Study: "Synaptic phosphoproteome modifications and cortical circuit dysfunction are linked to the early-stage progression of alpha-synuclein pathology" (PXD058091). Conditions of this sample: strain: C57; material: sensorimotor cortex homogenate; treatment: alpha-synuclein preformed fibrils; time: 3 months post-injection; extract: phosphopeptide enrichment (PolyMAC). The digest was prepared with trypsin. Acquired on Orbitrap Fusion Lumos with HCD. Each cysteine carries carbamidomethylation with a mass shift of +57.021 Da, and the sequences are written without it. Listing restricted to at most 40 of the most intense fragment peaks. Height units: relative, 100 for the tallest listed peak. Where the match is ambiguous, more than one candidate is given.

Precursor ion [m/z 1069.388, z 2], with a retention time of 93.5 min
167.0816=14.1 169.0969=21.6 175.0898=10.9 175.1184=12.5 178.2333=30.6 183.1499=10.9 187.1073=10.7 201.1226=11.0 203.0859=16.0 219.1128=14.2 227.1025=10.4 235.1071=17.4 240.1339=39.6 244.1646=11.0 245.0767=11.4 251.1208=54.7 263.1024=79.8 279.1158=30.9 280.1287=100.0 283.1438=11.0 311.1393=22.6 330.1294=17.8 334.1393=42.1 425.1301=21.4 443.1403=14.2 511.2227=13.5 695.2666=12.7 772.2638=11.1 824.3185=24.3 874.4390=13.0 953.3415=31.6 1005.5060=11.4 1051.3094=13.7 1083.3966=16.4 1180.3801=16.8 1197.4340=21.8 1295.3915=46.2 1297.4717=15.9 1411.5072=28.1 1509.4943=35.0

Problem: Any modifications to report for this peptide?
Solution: Yes, the peptide bears phosphorylation on S5.

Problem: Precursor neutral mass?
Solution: 2136.761 Da; that is (m/z − 1.00728) times 2.

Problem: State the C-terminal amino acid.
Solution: The residue is asparagine (N).

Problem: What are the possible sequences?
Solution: YFAES(+79.97)DEEEDVDFAMFN - firm

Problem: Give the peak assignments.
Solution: 280.1287 y2, 311.1393 b2, 511.2227 b4, 1051.3094 b8, 1180.3801 b9, 1295.3915 b10, 1509.4943 b12, 263.1024 y2-NH3, 695.2666 b6-H3PO4, 824.3185 b7-H3PO4, 953.3415 b8-H3PO4, 1197.4340 b10-H3PO4, 1411.5072 b12-H3PO4, 283.1438 a2, 175.0898 int. AM-CO, 203.0859 int. AM, 219.1128 int. FA, 245.0767 int. DE, 251.1208 int. MF-CO, 279.1158 int. MF, 330.1294 int. DVD, 334.1393 int. DFA

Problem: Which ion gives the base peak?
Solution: It is y2 at m/z 280.1287: the last 2 residues (FN), charge 1+.